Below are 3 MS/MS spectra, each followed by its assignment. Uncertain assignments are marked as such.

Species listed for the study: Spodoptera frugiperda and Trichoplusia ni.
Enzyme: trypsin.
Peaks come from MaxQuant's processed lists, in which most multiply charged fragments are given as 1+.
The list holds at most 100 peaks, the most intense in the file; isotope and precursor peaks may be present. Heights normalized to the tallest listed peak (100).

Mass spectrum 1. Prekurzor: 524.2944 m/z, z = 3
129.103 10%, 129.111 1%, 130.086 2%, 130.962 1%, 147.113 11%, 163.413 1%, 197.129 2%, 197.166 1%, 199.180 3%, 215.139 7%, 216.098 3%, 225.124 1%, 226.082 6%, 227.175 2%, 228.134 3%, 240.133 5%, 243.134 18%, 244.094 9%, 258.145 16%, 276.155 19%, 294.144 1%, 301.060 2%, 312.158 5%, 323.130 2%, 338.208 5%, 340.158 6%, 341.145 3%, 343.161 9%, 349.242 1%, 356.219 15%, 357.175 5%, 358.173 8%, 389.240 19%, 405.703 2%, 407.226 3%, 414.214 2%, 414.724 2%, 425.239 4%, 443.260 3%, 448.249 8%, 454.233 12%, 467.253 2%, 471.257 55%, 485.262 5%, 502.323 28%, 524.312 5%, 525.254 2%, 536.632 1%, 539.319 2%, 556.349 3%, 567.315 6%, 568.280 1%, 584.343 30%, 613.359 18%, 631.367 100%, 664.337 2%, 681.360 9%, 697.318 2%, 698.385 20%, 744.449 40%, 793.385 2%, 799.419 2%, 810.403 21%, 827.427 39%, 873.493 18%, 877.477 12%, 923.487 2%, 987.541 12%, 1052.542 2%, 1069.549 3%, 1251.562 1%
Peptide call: KNDILNEIELLEK, confident
Elemental formula: C69H119N17O24
Precursor error: -0.0 ppm
Bonds covered: 10 of 12
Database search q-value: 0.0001
Explained peaks: 147.11 -> y1 +K; 276.16 -> y2 +E; 389.24 -> y3 +L; 502.32 -> y4 +L; 631.37 -> y5 +E; 744.45 -> y6 +I; 873.49 -> y7 +E; 987.54 -> y8 +N; 358.17 -> b3 +KND; 471.26 -> b4 +I; 584.34 -> b5 +L; 698.39 -> b6 +N; 827.43 -> b7 +E; 414.21 -> b7^2; 1069.55 -> b9 +IE; 129.10 -> y1-18; 130.09 -> y1-17; 258.15 -> y2-18; 613.36 -> y5-18; 485.26 -> y8-18^2; 340.16 -> b3-18; 341.15 -> b3-17; 454.23 -> b4-17; 567.32 -> b5-17; 681.36 -> b6-17; 810.40 -> b7-17; 405.70 -> b7-17^2; 923.49 -> b8-17; 443.26 -> a4; 556.35 -> a5; 199.18 -> int IL-28; 215.14 -> int EI-28; 216.10 -> int NE-28; 225.12 -> int EI-18; 226.08 -> int NE-18; 227.18 -> int IL; 228.13 -> int LN; 243.13 -> int EI; 244.09 -> int NE; 338.21 -> int IEL-18; 343.16 -> int NDI; 356.22 -> int IEL; 357.18 -> int LNE

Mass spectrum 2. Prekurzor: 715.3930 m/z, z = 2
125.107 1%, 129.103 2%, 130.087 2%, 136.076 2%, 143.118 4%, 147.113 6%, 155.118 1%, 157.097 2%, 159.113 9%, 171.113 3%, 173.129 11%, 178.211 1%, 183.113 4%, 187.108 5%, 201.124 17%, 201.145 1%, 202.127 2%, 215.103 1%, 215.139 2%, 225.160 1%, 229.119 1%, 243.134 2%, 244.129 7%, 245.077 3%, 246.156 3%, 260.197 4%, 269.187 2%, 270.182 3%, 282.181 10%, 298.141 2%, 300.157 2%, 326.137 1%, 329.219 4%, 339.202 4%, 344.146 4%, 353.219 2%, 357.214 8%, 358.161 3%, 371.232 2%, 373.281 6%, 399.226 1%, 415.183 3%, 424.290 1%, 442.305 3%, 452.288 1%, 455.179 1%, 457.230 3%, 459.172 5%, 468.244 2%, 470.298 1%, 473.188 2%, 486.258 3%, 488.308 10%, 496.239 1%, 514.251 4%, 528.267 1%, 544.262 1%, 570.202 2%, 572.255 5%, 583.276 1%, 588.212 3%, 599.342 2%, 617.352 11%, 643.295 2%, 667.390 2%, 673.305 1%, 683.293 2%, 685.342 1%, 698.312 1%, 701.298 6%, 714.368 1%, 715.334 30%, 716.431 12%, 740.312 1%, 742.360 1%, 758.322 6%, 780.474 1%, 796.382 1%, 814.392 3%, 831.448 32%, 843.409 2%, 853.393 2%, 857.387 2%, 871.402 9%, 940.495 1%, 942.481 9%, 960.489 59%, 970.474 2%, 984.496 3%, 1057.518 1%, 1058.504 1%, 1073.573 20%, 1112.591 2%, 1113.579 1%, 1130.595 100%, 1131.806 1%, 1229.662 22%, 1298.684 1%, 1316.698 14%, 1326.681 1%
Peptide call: LSVGLEDVEDLIK, confident
Elemental formula: C63H108N14O23
Precursor error: +0.2 ppm
Bonds covered: 11 of 12
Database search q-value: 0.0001
Explained peaks: 147.11 -> y1 +K; 260.20 -> y2 +I; 373.28 -> y3 +L; 488.31 -> y4 +D; 617.35 -> y5 +E; 831.45 -> y7 +DV; 960.49 -> y8 +E; 1073.57 -> y9 +L; 1130.60 -> y10 +G; 1229.66 -> y11 +V; 1316.70 -> y12 +S; 201.12 -> b2 +LS; 357.21 -> b4 +VG; 470.30 -> b5 +L; 599.34 -> b6 +E; 942.48 -> b9 +DVE; 129.10 -> y1-18; 130.09 -> y1-17; 1112.59 -> y10-18; 1298.68 -> y12-18; 183.11 -> b2-18; 282.18 -> b3-18; 339.20 -> b4-18; 452.29 -> b5-18; 173.13 -> a2; 329.22 -> a4; 442.31 -> a5; 143.12 -> int GL-28; 157.10 -> int VG; 159.11 -> int SV-28; 171.11 -> int GL; 187.11 -> int SV; 215.10 -> int DV; 215.14 -> int LE-28; 229.12 -> int VE; 243.13 -> int LE; 244.13 -> int SVG; 245.08 -> int ED; 270.18 -> int VGL; 300.16 -> int GLE; 326.14 -> int EDV-18; 344.15 -> int EDV; 358.16 -> int LED; 399.23 -> int VGLE; 415.18 -> int GLED; 457.23 -> int LEDV; 459.17 -> int DVED; 473.19 -> int EDVE; 202.13 -> b2 isotope

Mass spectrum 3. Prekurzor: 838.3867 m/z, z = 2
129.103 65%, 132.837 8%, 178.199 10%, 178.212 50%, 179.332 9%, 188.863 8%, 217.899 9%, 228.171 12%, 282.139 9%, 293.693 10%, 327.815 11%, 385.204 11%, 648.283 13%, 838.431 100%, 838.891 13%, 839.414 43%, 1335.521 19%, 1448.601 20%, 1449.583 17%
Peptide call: VKIDEEENAGGEEEK, possible
Explained peaks: 648.28 -> y6; 1335.52 -> y12; 1448.60 -> y13 +I; 228.17 -> b2 +VK; 129.10 -> y1-18